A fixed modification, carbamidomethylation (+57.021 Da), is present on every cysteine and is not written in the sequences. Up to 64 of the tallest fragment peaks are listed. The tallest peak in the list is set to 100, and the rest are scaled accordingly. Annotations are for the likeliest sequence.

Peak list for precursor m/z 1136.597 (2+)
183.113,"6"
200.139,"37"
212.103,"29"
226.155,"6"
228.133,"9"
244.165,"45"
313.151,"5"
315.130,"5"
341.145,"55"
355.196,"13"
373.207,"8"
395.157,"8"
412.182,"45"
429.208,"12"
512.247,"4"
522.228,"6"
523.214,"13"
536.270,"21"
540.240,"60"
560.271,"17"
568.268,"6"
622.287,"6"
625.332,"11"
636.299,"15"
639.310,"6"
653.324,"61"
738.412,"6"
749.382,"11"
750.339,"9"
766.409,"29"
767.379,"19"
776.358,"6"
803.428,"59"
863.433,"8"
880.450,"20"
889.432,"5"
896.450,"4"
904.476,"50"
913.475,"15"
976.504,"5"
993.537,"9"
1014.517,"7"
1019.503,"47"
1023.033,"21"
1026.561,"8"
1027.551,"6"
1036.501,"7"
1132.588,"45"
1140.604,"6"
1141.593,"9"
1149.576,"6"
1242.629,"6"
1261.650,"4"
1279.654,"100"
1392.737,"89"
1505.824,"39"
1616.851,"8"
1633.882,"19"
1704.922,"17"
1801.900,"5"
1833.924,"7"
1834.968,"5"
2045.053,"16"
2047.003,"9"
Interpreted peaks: 200.14 = a2; 212.10 = PN internal; 226.16 = y2-H2O; 228.13 = b2; 244.17 = y2; 315.13 = NEA internal; 341.15 = PNE internal; 355.20 = y3-H2O; 373.21 = y3; 412.18 = PNEA internal; 536.27 = y4; 540.24 = PNEAQ internal; 560.27 = PGIYE internal; 568.27 = b5; 622.29 = b6-NH3; 639.31 = b6; 653.32 = PNEAQI internal; 750.34 = b7-NH3; 803.43 = y7; 863.43 = b8-NH3; 880.45 = b8; 904.48 = y8; 976.50 = b9-NH3; 993.54 = b9; 1014.52 = y18-NH3++; 1019.50 = y9; 1023.03 = y18++; 1132.59 = y10; 1140.60 = b10; 1261.65 = y11-H2O; 1279.65 = y11; 1392.74 = y12; 1505.82 = y13; 1616.85 = y14-NH3; 1633.88 = y14; 1704.92 = y15; 2045.05 = y18
Candidate peptides:
1. NIPNEAQIIFLDTPGIYEPK (prob. 0.99)
Chemical formula: C105H162N24O32; Theoretical neutral mass: 2271.1787 Da; Share of listed intensity explained: 80%; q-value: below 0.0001; Organism: Aquifex aeolicus; Neutral mass: 2271.179 Da; Order not shown by the fragments: N1-I2, P3-E5, P14-I16, P19-K20

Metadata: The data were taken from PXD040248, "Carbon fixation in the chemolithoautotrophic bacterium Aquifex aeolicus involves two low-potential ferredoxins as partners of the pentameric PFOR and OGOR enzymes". The specimen is from Aquifex aeolicus. The sample: strain: VF5; material: cells; medium: SME mineral medium with thiosulfate under H2/CO2; time: late exponential phase; extract: total protein extract (5% SDS), S-Trap digestion. The proteins underwent trypsin digestion. Fragmentation was carried out by HCD, with Q Exactive as the instrument.